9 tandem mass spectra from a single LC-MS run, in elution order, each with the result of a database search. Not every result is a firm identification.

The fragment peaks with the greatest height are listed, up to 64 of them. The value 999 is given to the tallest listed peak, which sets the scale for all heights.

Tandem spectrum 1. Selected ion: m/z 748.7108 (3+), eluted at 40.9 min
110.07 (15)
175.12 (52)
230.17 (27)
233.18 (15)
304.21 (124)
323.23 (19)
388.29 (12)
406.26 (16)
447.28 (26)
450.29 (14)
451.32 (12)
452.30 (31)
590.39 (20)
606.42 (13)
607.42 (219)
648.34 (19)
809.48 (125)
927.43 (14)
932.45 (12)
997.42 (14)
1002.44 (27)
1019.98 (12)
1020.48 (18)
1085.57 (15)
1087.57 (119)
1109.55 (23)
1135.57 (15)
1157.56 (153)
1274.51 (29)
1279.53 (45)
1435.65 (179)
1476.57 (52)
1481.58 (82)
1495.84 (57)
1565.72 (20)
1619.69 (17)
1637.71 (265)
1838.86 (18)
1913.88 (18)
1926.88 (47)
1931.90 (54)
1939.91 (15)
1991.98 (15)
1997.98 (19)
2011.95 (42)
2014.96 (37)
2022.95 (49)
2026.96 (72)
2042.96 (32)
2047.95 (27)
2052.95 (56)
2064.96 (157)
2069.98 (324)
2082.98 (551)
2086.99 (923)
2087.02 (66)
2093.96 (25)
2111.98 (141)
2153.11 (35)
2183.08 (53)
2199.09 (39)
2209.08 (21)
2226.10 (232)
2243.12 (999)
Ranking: {"(+304.21)-TVGGIC(+57.02)QDYDSDK(+304.21)R, carrying a sodium ion in place of a proton (+21.982 Da) at an undetermined site": 0.40}
Interpreted peaks: y1 175.12; y2^2+ 304.21; b1 406.26; y2-NH3 590.39; y2 607.42; y4 809.48; y6 1087.57; b8 1157.56; b10 1435.65; b12-H2O 1619.69; b12 1637.71; y13 1838.86

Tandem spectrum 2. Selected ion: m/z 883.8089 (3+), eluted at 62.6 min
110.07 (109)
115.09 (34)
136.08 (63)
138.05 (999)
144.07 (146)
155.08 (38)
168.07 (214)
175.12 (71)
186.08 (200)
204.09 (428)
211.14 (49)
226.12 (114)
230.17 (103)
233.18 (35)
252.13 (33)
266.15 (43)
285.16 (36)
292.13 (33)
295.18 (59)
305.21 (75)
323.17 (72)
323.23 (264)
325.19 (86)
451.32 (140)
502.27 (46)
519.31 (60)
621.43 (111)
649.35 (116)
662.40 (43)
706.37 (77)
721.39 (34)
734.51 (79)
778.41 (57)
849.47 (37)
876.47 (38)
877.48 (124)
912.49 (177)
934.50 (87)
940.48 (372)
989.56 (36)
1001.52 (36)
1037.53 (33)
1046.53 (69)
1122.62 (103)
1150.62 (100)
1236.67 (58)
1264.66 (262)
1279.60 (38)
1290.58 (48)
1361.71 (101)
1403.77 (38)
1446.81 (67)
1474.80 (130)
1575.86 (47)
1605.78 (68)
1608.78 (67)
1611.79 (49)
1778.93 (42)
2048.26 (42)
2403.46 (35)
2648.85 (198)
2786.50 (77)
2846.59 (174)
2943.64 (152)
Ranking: {"NGLLTDHHIC(+57.02)EINGQNVIGLK(+304.21)": 0.90}
Mods: carbamidomethylation on C10 and a TMTpro tag on K21 | Error: +0.7 ppm | Backbone bonds with an ion: 6 of 20 | Taxon: Rattus norvegicus | Residues the ladder does not order: N1-L3, L4-I9, C10-E11, I12-V17, G19-L20
Interpreted peaks: imm(H) 110.07; b3 285.16; cleaved tag 305.21; y1 451.32; y3 621.43; y4 734.51; b9 1001.52; b11 1290.58

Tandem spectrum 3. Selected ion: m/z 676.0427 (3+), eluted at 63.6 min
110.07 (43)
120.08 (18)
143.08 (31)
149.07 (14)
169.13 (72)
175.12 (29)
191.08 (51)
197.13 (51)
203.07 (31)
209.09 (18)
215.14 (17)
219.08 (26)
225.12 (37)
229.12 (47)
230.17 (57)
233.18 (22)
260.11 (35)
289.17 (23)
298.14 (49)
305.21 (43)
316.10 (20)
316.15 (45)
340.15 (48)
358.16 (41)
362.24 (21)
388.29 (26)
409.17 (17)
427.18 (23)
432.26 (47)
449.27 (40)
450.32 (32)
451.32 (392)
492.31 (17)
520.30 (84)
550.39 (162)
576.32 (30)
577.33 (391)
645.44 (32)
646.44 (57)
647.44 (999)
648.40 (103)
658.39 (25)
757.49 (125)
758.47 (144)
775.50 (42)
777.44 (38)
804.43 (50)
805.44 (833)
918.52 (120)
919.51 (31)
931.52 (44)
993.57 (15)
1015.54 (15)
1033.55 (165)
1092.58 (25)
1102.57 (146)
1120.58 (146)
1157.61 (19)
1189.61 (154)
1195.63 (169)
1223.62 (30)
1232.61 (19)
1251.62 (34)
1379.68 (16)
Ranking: {"(+304.21)-GSAGVELN(+0.98)SMQPVK(+304.21)": 0.99}
Mods: a TMTpro tag on the N-terminus, deamidation on N8 and a TMTpro tag on K14 | Error: +0.0 ppm | Backbone bonds with an ion: 12 of 13 | Taxon: Rattus norvegicus | Residues the ladder does not order: V5-E6
Interpreted peaks: internal PV-CO 169.13; internal SM-CO 191.08; internal PV 197.13; internal N(+0.98)S 203.07; internal SM 219.08; internal VE 229.12; internal MQ 260.11; internal LN(+0.98)S-H2O 298.14; cleaved tag 305.21; internal LN(+0.98)S 316.15; internal ELN(+0.98)-H2O 340.15; internal ELN(+0.98) 358.16; b1 362.24; b2 449.27; y1 451.32; a3 492.31; b3 520.30; y2 550.39; b4 577.33; y3 647.44; b5-H2O 658.39; y4-H2O 757.49; y4-NH3 758.47; y4 775.50; a6 777.44; b6 805.44; b7 918.52; y6 993.57; b8-H2O 1015.54; b8 1033.55; a9 1092.58; b9-H2O 1102.57; b9 1120.58; a10 1223.62; b10 1251.62; b11 1379.68

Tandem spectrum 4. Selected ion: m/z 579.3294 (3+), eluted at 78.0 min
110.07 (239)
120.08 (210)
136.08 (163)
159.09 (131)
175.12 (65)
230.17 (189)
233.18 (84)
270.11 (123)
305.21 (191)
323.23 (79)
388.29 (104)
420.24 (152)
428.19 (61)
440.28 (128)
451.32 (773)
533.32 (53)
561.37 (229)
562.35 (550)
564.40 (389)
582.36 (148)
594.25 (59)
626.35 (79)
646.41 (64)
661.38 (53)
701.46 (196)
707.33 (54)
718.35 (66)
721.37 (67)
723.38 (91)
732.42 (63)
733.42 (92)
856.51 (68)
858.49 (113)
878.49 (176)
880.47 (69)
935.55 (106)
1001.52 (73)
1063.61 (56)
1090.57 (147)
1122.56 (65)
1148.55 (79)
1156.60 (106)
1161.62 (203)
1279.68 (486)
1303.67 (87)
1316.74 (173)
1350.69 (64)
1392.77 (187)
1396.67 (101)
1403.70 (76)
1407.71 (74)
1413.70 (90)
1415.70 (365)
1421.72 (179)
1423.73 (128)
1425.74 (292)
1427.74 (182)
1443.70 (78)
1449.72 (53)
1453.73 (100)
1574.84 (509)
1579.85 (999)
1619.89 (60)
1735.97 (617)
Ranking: {"(+304.21)-DILPDYELK(+304.21) with a sodium ion in place of a proton (+21.982 Da); the site is not settled": 0.90}
Taxon: Rattus norvegicus
Interpreted peaks: imm(Y) 136.08; cleaved tag 305.21; b1 420.24; y1 451.32; b2 533.32; y2 564.40; b3 646.41; b5 858.49; y4 878.49; y6 1090.57; y8 1316.74; parent 1735.97

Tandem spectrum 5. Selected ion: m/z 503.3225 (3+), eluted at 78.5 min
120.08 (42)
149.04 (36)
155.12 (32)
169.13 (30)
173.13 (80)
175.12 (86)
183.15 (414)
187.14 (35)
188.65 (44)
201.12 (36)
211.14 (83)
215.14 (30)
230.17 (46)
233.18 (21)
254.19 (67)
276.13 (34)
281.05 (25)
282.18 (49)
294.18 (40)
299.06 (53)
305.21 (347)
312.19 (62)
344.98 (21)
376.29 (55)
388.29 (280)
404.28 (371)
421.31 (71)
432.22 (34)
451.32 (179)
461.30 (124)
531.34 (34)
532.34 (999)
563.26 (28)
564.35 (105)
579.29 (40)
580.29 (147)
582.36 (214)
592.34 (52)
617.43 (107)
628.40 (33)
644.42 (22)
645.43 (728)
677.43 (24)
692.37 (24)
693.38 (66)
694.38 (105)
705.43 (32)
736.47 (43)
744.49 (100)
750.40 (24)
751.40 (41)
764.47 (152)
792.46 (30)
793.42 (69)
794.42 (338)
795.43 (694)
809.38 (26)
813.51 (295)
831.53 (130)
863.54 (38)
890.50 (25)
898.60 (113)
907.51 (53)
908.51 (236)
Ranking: none found

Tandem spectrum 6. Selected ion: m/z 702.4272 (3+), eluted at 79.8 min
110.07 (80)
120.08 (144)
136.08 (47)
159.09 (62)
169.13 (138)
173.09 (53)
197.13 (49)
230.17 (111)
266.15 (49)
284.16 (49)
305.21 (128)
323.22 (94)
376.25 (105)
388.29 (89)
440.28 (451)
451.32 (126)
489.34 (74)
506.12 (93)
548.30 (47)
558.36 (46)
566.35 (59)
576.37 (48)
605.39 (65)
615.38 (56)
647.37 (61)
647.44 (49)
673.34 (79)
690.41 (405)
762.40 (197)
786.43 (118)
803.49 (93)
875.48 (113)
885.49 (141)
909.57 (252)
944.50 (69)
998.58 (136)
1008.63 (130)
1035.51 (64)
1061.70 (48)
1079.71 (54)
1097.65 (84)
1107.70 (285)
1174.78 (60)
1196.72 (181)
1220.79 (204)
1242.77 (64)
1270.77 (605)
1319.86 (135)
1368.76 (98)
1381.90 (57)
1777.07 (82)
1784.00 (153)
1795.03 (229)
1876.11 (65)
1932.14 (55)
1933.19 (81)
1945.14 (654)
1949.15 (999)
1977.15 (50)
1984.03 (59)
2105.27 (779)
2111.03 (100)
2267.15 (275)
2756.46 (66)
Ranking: {"(+304.21)-K(+304.21)GDVVIVLTGWRPG": 0.99}
Mods: a TMTpro tag on the N-terminus and a TMTpro tag on K1 | Error: -2.7 ppm | Backbone bonds with an ion: 8 of 13 | Peptide ends: one end was not made by the enzyme | Residues the ladder does not order: G2-D3, T9-R12, P13-G14
Interpreted peaks: imm(W) 159.09; y2 173.09; cleaved tag 305.21; y12-H2O^2+ 647.37; y6 673.34; y7 786.43; y8 885.49; b3 909.57; y9 998.58; b4 1008.63; a5 1079.71; y10 1097.65; b5 1107.70; y11 1196.72; b6 1220.79; b7 1319.86; y13 1368.76; b12 1933.19; parent 2105.27

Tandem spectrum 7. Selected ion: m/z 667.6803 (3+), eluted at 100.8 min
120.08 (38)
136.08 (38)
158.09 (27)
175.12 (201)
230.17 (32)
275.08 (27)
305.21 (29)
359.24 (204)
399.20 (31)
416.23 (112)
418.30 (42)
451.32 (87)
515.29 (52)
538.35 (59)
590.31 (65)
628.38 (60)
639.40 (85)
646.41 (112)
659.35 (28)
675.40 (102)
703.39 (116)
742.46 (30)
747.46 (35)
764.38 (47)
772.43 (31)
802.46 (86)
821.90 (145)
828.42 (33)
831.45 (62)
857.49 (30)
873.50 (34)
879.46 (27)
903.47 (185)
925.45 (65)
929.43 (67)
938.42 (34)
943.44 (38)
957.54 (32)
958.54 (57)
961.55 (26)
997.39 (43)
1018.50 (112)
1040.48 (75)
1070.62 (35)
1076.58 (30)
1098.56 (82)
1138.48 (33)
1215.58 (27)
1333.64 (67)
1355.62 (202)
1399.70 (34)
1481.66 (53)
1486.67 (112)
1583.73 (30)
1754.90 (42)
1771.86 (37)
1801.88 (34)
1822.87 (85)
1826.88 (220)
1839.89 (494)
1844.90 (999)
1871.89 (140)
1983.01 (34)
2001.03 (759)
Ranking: {"(+304.21)-LLDTVDDMLANDIAR with a sodium ion in place of a proton (+21.982 Da); the site is not settled": 0.90}
Taxon: Rattus norvegicus
Interpreted peaks: y1-NH3 158.09; y1 175.12; cleaved tag 305.21; y3 359.24; b1 418.30; b3 646.41; y6 659.35; b4 747.46; y7 772.43; y8 903.47; y9 1018.50; b7 1098.56; y10-NH3 1138.48; y12 1355.62; y14 1583.73; parent 2001.03

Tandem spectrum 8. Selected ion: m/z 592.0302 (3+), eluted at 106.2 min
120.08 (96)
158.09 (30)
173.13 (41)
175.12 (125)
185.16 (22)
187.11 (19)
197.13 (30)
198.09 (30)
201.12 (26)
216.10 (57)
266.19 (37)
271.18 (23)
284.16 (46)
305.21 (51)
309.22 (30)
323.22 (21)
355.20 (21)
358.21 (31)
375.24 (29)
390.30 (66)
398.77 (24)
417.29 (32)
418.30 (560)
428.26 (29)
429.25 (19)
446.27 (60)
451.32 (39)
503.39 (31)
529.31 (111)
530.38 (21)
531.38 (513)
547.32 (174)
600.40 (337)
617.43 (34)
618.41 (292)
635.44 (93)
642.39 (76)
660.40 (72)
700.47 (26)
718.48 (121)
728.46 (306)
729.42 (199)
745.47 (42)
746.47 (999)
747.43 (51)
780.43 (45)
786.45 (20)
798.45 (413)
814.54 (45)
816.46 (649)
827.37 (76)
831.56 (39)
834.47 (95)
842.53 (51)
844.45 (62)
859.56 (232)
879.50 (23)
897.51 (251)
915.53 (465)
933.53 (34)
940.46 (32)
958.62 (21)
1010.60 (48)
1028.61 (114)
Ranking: {"(+304.21)-LISQIVS(-18.01)SITASLR": 0.45, "(+304.21)-LISQIVSS(-18.01)ITASLR": 0.40}
Too few site-determining ions to place the modification firmly.
Interpreted peaks (top candidate): y1-NH3 158.09; internal IS-CO 173.13; y1 175.12; internal SQ-H2O 198.09; internal IS 201.12; internal SQ 216.10; y2-NH3 271.18; cleaved tag 305.21; y3-NH3 358.21; y3 375.24; a1 390.30; b1 418.30; y4-H2O 428.26; y4-NH3 429.25; y4 446.27; a2 503.39; y5-H2O 529.31; b2 531.38; y5 547.32; b3-H2O 600.40; b3 618.41; y6-H2O 642.39; y6 660.40; a4 718.48; b4-H2O 728.46; y7-H2O 729.42; b4 746.47; y7 747.43; y8-H2O 798.45; y8 816.46; a5 831.56; b5-NH3 842.53; b5 859.56; y9-H2O 897.51; y9 915.53; b6 958.62; y10-H2O 1010.60; y10 1028.61

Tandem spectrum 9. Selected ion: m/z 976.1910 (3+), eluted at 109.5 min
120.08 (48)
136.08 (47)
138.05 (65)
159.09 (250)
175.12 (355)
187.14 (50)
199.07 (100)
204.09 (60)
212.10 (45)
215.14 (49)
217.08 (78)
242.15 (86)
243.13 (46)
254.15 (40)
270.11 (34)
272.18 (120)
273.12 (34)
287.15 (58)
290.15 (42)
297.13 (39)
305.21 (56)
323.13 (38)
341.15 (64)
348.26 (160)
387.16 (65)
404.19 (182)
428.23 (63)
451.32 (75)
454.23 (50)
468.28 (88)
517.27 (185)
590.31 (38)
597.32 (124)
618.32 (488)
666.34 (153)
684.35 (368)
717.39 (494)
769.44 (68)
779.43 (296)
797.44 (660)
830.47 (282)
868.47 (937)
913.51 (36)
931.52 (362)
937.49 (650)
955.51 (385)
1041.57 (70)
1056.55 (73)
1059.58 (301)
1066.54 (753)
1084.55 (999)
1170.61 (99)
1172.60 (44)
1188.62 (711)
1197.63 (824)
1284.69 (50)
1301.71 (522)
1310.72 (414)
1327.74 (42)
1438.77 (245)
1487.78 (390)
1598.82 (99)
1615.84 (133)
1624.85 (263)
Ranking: {"(+304.21)-YESLASELLQWIEQTIVTLNDR as its M+1 isotope": 0.99}
Mods: a TMTpro tag on the N-terminus | Backbone bonds with an ion: 21 of 21 | Taxon: Rattus norvegicus | Residues the ladder does not order: none
Interpreted peaks: imm(Y) 136.08; imm(W) 159.09; y1 175.12; internal TI-CO 187.14; internal ES-H2O 199.07; internal TI 215.14; internal ES 217.08; internal LQ 242.15; internal EL 243.13; y2-NH3 273.12; y2 290.15; cleaved tag 305.21; y3-NH3 387.16; y3 404.19; internal LQW 428.23; b1 468.28; y4 517.27; b2 597.32; y5 618.32; b3-H2O 666.34; b3 684.35; y6 717.39; a4 769.44; b4-H2O 779.43; b4 797.44; y7 830.47; b5 868.47; y8-H2O 913.51; y8 931.52; b6-H2O 937.49; b6 955.51; y9-H2O 1041.57; y18-NH3^2+ 1056.55; y9 1059.58; b7-H2O 1066.54; b7 1084.55; y10-H2O 1170.61; y10 1188.62; b8 1197.63; y11 1301.71; b9 1310.72; b10 1438.77; y12 1487.78; y13-NH3 1598.82; y13 1615.84; b11 1624.85

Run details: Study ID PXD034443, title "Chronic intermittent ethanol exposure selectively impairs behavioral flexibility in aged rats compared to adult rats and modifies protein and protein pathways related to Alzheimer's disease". The sample is from Rattus norvegicus. For digestion, trypsin was used. The mass spectrometer was Q Exactive HF.